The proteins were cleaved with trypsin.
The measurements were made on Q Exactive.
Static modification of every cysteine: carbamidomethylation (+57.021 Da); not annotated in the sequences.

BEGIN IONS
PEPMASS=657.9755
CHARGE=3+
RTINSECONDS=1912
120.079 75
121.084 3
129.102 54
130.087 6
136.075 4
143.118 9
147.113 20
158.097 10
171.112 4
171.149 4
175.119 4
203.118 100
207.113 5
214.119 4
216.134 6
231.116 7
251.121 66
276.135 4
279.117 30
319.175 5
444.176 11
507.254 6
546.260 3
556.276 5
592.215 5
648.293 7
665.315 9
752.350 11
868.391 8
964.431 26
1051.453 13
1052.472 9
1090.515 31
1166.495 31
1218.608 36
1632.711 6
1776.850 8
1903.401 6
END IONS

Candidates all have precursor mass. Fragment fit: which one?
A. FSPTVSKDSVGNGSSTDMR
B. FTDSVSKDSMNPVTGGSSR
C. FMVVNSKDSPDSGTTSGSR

C.

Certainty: 99%
Peak annotations:
m/z 120.079: imm F
m/z 175.119: y1
m/z 214.119: int VN
m/z 216.134: int SK
m/z 231.116: int MV
m/z 251.121: a2
m/z 279.117: b2
m/z 319.175: y3
m/z 507.254: y5
m/z 648.293: y7-NH3
m/z 665.315: y7
m/z 752.350: y8
m/z 964.431: y10
m/z 1051.453: y11
m/z 1166.495: y12